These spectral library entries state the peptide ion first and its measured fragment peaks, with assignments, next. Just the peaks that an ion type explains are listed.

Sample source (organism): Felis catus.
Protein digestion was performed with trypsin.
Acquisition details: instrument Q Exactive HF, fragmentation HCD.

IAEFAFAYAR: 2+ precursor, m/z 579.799
86.097 (100) <imm L/I>
185.128 (53) <b2>
157.133 (51) <a2>
698.362 (39) <y6>
845.433 (32) <y7>
627.322 (32) <y5>
120.081 (29) <imm F>
974.468 (27) <y8>
175.119 (26) <y1>
1045.502 (24) <y9>
480.255 (20) <y4>
314.169 (14) <b3>
201.085 (11) <internal-AE>
348.154 (11) <internal-AEF>
409.218 (11) <y3>
219.112 (10) <internal-FA>
392.191 (10) <y3-NH3>
102.055 (9) <imm E>
249.122 (5) <internal-EF-CO>
191.117 (5) <internal-FA-CO>
136.075 (5) <imm Y>
290.150 (4) <internal-AFA>
419.188 (4) <internal-AEFA>
229.127 (4) <y2-NH3>
84.045 (4) <imm E-H2O>
173.091 (3) <internal-AE-CO>
463.226 (3) <y4-NH3>
158.091 (3) <y1-NH3>
277.117 (3) <internal-EF>
Chance of being right: 99%

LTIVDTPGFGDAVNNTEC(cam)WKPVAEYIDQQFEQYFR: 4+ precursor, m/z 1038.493
889.418 (100) <y6>
310.212 (65) <b3-H2O>
1260.573 (57) <y9>
742.349 (50) <y5>
613.307 (43) <y4>
1017.482 (39) <y7>
485.249 (36) <y3>
1145.532 (32) <y8>
1932.922 (30) <y15>
322.187 (29) <y2>
1128.500 (26) <y8-NH3>
474.200 (22) <internal-PGFGD>
1000.453 (17) <y7-NH3>
397.208 (17) <internal-PVAE>
1373.639 (15) <y10>
872.393 (14) <y6-NH3>
1243.549 (14) <y9-NH3>
413.203 (13) <internal-VDTP>
643.362 (13) <b6>
560.271 (13) <internal-PVAEY>
316.151 (11) <internal-VDT>
328.224 (11) <b3>
1915.871 (11) <y15-NH3>
871.406 (11) <y6-H2O>
328.186 (10) <internal-IVD>
429.233 (7) <internal-TIVD>
1536.716 (7) <y11>
396.261 (7) <internal-KPVA>
545.239 (7) <internal-PGFGDA>
542.318 (7) <b5>
364.151 (5) <internal-AEY>
305.164 (5) <y2-NH3>
372.153 (5) <internal-DQQ>
1665.763 (5) <y12>
399.294 (5) <a4>
427.291 (5) <b4>
625.356 (5) <b6-H2O>
405.179 (4) <internal-QFE>
999.476 (4) <y7-H2O>
1187.582 (4) <b12>
347.118 (4) <internal-C(cam)W>
1519.690 (4) <y11-NH3>
596.285 (4) <y4-NH3>
673.350 (3) <internal-PVAEYI>
392.181 (3) <internal-YID>
468.222 (3) <y3-NH3>
298.140 (3) <internal-VDT-H2O>
Chance of being right: 99%

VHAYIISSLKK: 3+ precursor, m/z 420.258
129.102 (100) <y1-H2O>
308.170 (55) <b3>
562.354 (47) <y5>
471.235 (26) <b4>
136.076 (24) <imm Y>
237.133 (22) <b2>
584.316 (14) <b5>
110.072 (13) <imm H>
275.206 (11) <y2>
Chance of being right: 99%

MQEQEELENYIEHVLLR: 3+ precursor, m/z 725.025
104.053 (100) <imm M>
136.075 (61) <imm Y>
175.119 (56) <y1>
766.453 (56) <y6>
637.414 (54) <y5>
110.072 (52) <imm H>
260.104 (49) <b2>
879.534 (41) <y7>
241.081 (40) <internal-EE-H2O>
240.096 (38) <internal-QE-H2O>
243.079 (29) <b2-NH3>
401.284 (29) <y3>
1156.646 (29) <y9>
102.055 (17) <imm E>
258.108 (17) <internal-QE>
1285.679 (15) <y10>
389.147 (13) <b3>
1042.603 (13) <y8>
500.353 (13) <y4>
259.091 (11) <internal-EE>
288.203 (11) <y2>
243.133 (10) <internal-EL>
1398.757 (9) <y11>
384.262 (7) <y3-NH3>
Chance of being right: 99%